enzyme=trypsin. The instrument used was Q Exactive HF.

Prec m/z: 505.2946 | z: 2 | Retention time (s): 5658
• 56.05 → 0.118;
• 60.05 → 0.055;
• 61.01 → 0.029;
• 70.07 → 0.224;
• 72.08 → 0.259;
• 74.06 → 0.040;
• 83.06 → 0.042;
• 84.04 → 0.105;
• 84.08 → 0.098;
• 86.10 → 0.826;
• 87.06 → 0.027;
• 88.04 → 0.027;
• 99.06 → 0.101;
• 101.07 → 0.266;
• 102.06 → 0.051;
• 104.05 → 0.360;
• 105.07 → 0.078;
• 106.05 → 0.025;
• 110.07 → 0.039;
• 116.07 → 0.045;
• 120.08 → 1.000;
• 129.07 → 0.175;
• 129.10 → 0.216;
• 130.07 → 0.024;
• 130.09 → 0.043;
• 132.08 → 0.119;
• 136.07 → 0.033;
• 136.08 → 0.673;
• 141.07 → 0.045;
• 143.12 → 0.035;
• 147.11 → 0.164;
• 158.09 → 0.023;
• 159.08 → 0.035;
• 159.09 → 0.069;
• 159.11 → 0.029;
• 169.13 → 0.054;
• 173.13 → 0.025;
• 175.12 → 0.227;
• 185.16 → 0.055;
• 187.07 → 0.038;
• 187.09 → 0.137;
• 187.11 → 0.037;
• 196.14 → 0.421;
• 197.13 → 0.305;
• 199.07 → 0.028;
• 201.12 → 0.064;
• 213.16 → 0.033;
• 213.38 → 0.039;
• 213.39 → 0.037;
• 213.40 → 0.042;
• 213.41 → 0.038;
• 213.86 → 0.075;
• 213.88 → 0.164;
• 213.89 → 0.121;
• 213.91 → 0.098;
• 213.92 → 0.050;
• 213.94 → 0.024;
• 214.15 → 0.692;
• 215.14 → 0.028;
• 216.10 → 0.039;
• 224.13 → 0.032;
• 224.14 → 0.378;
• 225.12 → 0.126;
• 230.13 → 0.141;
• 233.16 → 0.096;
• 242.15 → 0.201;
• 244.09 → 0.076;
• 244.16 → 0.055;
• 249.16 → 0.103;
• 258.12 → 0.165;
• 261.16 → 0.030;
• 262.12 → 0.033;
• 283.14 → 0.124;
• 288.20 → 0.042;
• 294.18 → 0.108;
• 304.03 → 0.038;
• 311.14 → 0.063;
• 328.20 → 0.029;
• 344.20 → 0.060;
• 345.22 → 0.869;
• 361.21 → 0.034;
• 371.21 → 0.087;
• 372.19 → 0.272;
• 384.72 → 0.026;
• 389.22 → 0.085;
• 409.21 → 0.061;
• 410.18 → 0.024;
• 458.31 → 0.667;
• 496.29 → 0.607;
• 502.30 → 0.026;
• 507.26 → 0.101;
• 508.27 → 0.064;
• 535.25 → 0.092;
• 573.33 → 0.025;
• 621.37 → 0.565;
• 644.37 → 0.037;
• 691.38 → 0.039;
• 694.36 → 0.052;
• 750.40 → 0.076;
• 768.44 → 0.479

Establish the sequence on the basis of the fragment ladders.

Precursor: m/z 505.2946; charge: 2+; neutral mass: 1008.575 Da.

In the y series, reading runs from the C-terminus and begins at water plus a proton (19.018):
y1 175.12: +156.10 = R
y2 288.20: +113.08 = L/I
y3 345.22: +57.02 = G
y4 458.31: +113.09 = L/I
y5 621.37: +163.06 = Y
y6 768.44: +147.07 = F
From the final y ion to the full peptide (MH+): 241.14 = possibly L/I + Q (order not shown)

The b series goes from the N-terminus, and its starting value is a proton (1.007):
b2 242.15: +241.14 = possibly L/I + Q (order not shown)
b3 389.22: +147.07 = F

These steps get as far as <gap 241.14>FYLGLR, leaving the gaps open. L = Leu or Ile.

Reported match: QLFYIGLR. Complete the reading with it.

- QL: calculated 241.143, observed 241.14
Total: 1008.576 Da calculated, 1008.575 Da from the precursor.

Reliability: 99%
Assigned peaks: y1 at 175.12, y2 at 288.20, y3 at 345.22, y4 at 458.31, y5 at 621.37, y6 at 768.44, y6++ at 384.72, b2 at 242.15, b3 at 389.22, y1-NH3 at 158.09, y3-NH3 at 328.20, b2-H2O at 224.14, b2-NH3 at 225.12, b3-H2O at 371.21, b3-NH3 at 372.19, b4-NH3 at 535.25, a1 at 101.07, a2 at 214.15, precursor-H2O++ at 496.29, int(LF-CO) at 233.16, int(LF) at 261.16, int(FY-CO) at 283.14, int(FY) at 311.14, immonium Q-NH3 at 84.04, immonium L/I at 86.10, immonium F at 120.08, immonium Y at 136.08